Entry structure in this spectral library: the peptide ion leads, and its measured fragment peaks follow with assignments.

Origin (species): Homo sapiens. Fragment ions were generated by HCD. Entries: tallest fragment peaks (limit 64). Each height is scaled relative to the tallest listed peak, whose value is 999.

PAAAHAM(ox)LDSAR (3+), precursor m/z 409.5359
x=120.08 y=49
x=129.10 y=322
x=130.09 y=302
x=136.08 y=237
x=141.10 y=113 a2
x=143.08 y=50
x=147.11 y=999
x=158.09 y=35 y1-NH3
x=164.08 y=20
x=169.10 y=55 b2
x=175.12 y=218 y1
x=181.11 y=64
x=192.08 y=20
x=209.10 y=114
x=210.62 y=117
x=224.62 y=119 b5²⁺
x=226.12 y=21
x=228.17 y=39
x=229.13 y=26 y2-NH3
x=233.13 y=22
x=235.14 y=958
x=240.13 y=45 b3
x=246.18 y=341
x=260.14 y=62 b6²⁺
x=262.13 y=21
x=263.14 y=324
x=274.19 y=34
x=280.14 y=71 internal AAH
x=288.65 y=30
x=311.17 y=39 b4
x=323.18 y=67
x=333.19 y=201 y3
x=333.65 y=26 b7²⁺
x=344.16 y=22
x=351.18 y=66 internal AAAH
x=376.71 y=21
x=420.23 y=20
x=422.22 y=54
x=426.72 y=151 y8-CH4SO²⁺
x=439.23 y=26
x=444.19 y=23
x=444.72 y=27
x=448.21 y=88 y4
x=458.72 y=78 y8²⁺
x=462.24 y=47 y9-CH4SO²⁺
x=476.25 y=21
x=494.24 y=46 y9²⁺
x=497.76 y=42 y10-CH4SO²⁺
x=529.76 y=26 y10²⁺
x=533.27 y=92 y11-CH4SO²⁺
x=561.30 y=120 y5
x=565.27 y=72 y11²⁺
x=571.29 y=21
x=573.24 y=39
x=574.33 y=22
x=576.29 y=52
x=590.30 y=31
x=618.32 y=20
x=644.34 y=212 y6-CH4SO
x=670.33 y=38
x=708.33 y=65 y6
x=715.37 y=326 y7-CH4SO
x=779.37 y=84
x=852.44 y=33 y8-CH4SO
Confidence: 99%

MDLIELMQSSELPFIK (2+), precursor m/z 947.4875
x=136.08 y=53
x=147.11 y=173 y1
x=167.32 y=42
x=175.12 y=42
x=187.14 y=81
x=196.20 y=44
x=197.13 y=62
x=199.18 y=69 internal LI-CO
x=200.14 y=58
x=201.12 y=77 internal DL-CO
x=210.03 y=180
x=212.64 y=120
x=212.66 y=69
x=215.14 y=85 internal IE-CO
x=221.25 y=43
x=227.18 y=61 internal LI
x=229.12 y=65 internal DL
x=243.13 y=110 internal IE
x=245.13 y=221 internal PF
x=247.07 y=462 b2
x=259.22 y=42
x=260.20 y=90 y2
x=343.95 y=52
x=356.22 y=97 internal LIE
x=358.21 y=109 internal LPF
x=360.16 y=921 b3
x=427.24 y=41
x=445.25 y=86 a4
x=466.28 y=63
x=471.25 y=95 internal DLIE
x=473.24 y=68 b4
x=489.20 y=80
x=504.32 y=999 y4
x=539.25 y=52
x=574.29 y=58 a5
x=602.29 y=257 b5
x=603.30 y=52
x=607.36 y=101
x=617.40 y=271 y5
x=658.29 y=49
x=670.35 y=54
x=677.44 y=54
x=715.37 y=111 b6
x=826.39 y=74
x=833.47 y=277 y7
x=835.49 y=59
x=899.45 y=51
x=920.51 y=376 y8
x=982.56 y=57
x=1031.55 y=73 y9-NH3
x=1048.57 y=420 y9
x=1049.56 y=87
x=1127.51 y=51
x=1179.61 y=564 y10
x=1276.62 y=60
x=1292.69 y=368 y11
x=1294.66 y=78
x=1356.74 y=58
x=1421.74 y=392 y12
x=1534.83 y=69 y13
x=1611.85 y=60
x=1925.71 y=55
Confidence: 99%

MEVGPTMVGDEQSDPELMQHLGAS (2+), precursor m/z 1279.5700
x=233.10 y=92 a2
x=238.12 y=96 internal GPT-H2O
x=256.13 y=83 internal GPT
x=261.09 y=279 b2
x=311.17 y=55
x=330.15 y=72 internal PTM
x=337.19 y=104
x=360.16 y=73 b3
x=369.16 y=67
x=369.23 y=56
x=387.17 y=80 internal GPTM
x=410.24 y=79
x=417.18 y=60 b4
x=429.22 y=69 internal PTMV
x=448.22 y=56
x=458.24 y=87
x=466.24 y=58
x=468.23 y=171
x=484.25 y=280 y5
x=486.24 y=208 internal PTMVG
x=579.26 y=87
x=585.31 y=104
x=594.30 y=78 y6-H2O
x=597.27 y=162 b6-H2O
x=599.28 y=54
x=612.31 y=143 y6
x=615.28 y=163 b6
x=658.29 y=73
x=670.32 y=106
x=696.35 y=54
x=714.35 y=57
x=718.33 y=67 a7
x=728.31 y=220 b7-H2O
x=736.34 y=100
x=743.35 y=197 y7
x=746.32 y=256 b7
x=827.39 y=151
x=845.39 y=225 b8
x=849.43 y=135
x=856.44 y=137 y8
x=977.48 y=138
x=1060.43 y=83
x=1071.48 y=163 y20²⁺
x=1082.53 y=999 y10
x=1090.98 y=59 y21-H2O²⁺
x=1099.99 y=204 y21²⁺
x=1117.45 y=131
x=1141.03 y=54
x=1149.52 y=100 y22²⁺
x=1179.54 y=58 y11-H2O
x=1197.56 y=131 y11
x=1203.72 y=68
x=1216.51 y=56
x=1284.59 y=189 y12
x=1395.62 y=88 y13-NH3
x=1412.65 y=64 y13
x=1476.60 y=73 b14
x=1541.69 y=121 y14
x=1608.70 y=62
x=1656.72 y=86 y15
x=1696.75 y=75
x=1713.75 y=566 y16
x=1812.81 y=244 y17
x=1814.84 y=58
Confidence: 99%

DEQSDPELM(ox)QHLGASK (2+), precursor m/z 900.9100
x=125.94 y=33
x=129.10 y=37 y1-H2O
x=136.93 y=27
x=147.11 y=40 y1
x=171.19 y=36
x=175.12 y=38
x=216.10 y=54 internal QS
x=217.08 y=84 a2
x=227.10 y=54 internal PE
x=234.15 y=91 y2
x=245.08 y=254 b2
x=247.16 y=41
x=255.02 y=44
x=262.10 y=84
x=290.58 y=45
x=294.95 y=110
x=313.12 y=180 internal QSD-H2O
x=331.13 y=276 internal QSD
x=355.13 y=70 b3-H2O
x=362.21 y=216 y4
x=373.14 y=346 b3
x=404.84 y=69
x=442.16 y=57 b4-H2O
x=460.17 y=180 b4
x=475.29 y=245 y5
x=557.19 y=301 b5-H2O
x=575.20 y=338 b5
x=581.82 y=80 y11-CH4SO²⁺
x=612.35 y=200 y6
x=613.82 y=684 y11²⁺
x=643.26 y=56
x=714.84 y=55 y13²⁺
x=715.35 y=71 y13²⁺ M+1
x=740.40 y=202 y7
x=751.73 y=54
x=769.87 y=61 y14-H2O²⁺
x=770.37 y=272 y14-NH3²⁺
x=778.88 y=61 y14²⁺
x=823.45 y=110 y8-CH4SO
x=843.41 y=59 y15²⁺
x=868.91 y=376 precursor-CH4SO²⁺
x=884.41 y=83
x=887.44 y=229 y8
x=891.42 y=57
x=891.91 y=83 precursor-H2O²⁺
x=892.41 y=205 precursor-NH3²⁺
x=936.54 y=62
x=1000.54 y=84 y9
x=1162.63 y=554
x=1163.61 y=172
x=1199.47 y=67
x=1209.60 y=73 y11-NH3
x=1226.63 y=999 y11
x=1228.62 y=225
x=1342.64 y=81
x=1364.67 y=107
x=1428.68 y=203 y13
x=1754.82 y=64
Confidence: 99%